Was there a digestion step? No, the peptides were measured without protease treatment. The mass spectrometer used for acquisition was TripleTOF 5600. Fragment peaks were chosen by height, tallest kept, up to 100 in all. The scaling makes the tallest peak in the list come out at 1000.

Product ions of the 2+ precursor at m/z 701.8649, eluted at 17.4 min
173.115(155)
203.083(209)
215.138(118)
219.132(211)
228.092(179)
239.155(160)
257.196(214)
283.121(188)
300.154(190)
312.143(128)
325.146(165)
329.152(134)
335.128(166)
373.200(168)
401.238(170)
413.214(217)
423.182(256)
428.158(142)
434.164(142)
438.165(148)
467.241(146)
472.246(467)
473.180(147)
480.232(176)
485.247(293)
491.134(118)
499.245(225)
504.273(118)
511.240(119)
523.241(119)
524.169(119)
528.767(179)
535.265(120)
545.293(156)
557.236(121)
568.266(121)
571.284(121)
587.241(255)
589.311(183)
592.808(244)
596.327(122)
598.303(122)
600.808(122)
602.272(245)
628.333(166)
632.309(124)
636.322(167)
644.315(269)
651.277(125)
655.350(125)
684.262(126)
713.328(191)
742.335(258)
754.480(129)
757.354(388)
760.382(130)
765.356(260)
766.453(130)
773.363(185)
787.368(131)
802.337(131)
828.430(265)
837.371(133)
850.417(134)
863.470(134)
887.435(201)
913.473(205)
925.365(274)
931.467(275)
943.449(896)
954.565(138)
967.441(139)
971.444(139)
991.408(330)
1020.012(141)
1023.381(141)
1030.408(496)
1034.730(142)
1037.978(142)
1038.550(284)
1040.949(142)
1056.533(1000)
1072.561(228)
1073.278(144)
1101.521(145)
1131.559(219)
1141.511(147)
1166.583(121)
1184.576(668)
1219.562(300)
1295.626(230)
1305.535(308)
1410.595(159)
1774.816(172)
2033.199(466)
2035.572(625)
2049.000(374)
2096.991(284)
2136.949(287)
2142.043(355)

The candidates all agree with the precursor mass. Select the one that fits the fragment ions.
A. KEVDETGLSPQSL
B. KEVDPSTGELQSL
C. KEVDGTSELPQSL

Answer: B
b and y ions matched to peaks: 9 for A, 11 for B and 9 for C.

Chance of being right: 0.99
Assigned peaks:
| m/z | ion |
|---|---|
| 219.132 | y2 |
| 589.311 | y5 |
| 931.467 | y9 |
| 472.246 | b4 |
| 757.354 | b7 |
| 943.449 | b9 |
| 1056.533 | b10 |
| 528.767 | b10^2 |
| 1184.576 | b11 |
| 592.808 | b11^2 |
| 636.322 | b12^2 |
| 628.333 | y6-18 |
| 913.473 | y9-18 |
| 1038.550 | b10-18 |
| 1166.583 | b11-18 |
| 300.154 | internal GEL |